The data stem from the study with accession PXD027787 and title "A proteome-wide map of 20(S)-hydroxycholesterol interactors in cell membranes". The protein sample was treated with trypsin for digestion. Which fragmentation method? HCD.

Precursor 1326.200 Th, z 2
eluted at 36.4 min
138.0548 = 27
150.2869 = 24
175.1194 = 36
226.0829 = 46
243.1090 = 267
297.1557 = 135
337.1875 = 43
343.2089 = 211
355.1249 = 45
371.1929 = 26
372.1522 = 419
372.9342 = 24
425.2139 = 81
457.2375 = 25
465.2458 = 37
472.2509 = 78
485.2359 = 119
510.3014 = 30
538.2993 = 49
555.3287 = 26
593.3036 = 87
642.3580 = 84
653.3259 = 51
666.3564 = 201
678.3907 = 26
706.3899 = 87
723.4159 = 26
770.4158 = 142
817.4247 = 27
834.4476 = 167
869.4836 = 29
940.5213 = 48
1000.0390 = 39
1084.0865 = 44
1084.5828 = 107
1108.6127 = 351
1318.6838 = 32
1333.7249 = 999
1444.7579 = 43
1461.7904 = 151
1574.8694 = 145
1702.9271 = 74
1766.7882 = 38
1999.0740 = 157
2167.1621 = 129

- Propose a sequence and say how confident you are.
  NQELPAPAQQLQPQPAAVQGLEPAR
How sure: 0.99
Competing matches: none in contention

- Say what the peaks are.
  175.1194,y1
226.0829,b2-NH3
243.1090,b2
297.1557,int(PAQ)
337.1875,int(PAPA)
343.2089,y3
355.1249,b3-NH3
371.1929,int(QEL)
372.1522,b3
425.2139,int(PAQQ)
457.2375,a4
465.2458,int(PAPAQ)
472.2509,y4
485.2359,b4
538.2993,int(PAQQL)
593.3036,int(PAPAQQ)
642.3580,y6
653.3259,b6
666.3564,int(PAQQLQ)
770.4158,y7
869.4836,y8
940.5213,y9
1000.0390,y19²⁺
1084.0865,y21²⁺
1084.5828,y21²⁺ 13C
1108.6127,y11
1318.6838,b12
1333.7249,y13
1444.7579,y14-NH3
1461.7904,y14
1574.8694,y15
1702.9271,y16
1999.0740,y19
2167.1621,y21

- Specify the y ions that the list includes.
  y1, y3, y4, y6, y7, y8, y9, y11, y13, y14, y15, y16, y19 and y21.

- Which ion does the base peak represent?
  That peak, m/z 1333.7249, is y13: the last 13 residues (PQPAAVQGLEPAR), charge 1+.